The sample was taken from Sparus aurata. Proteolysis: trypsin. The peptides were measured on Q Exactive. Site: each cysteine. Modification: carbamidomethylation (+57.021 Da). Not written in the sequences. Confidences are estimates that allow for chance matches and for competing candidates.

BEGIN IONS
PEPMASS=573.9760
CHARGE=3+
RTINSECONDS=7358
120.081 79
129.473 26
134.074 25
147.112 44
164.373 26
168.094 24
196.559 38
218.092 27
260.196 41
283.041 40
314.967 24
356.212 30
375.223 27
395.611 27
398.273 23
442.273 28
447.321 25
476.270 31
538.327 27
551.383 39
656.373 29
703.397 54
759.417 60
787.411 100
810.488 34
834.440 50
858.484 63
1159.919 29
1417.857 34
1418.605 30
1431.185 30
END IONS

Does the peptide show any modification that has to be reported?
Negative.

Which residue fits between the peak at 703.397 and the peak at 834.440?
The peaks are 131.043 apart, matching methionine (M) with residue mass 131.040.

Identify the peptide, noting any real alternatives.
IDRLTGMVMNLTDLK [99%]

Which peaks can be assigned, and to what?
147.112 → y1
260.196 → y2
375.223 → y3
476.270 → y4
656.373 → b6
703.397 → y6
759.417 → a7
787.411 → b7
834.440 → y7

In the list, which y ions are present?
y1, y2, y3, y4, y6 and y7.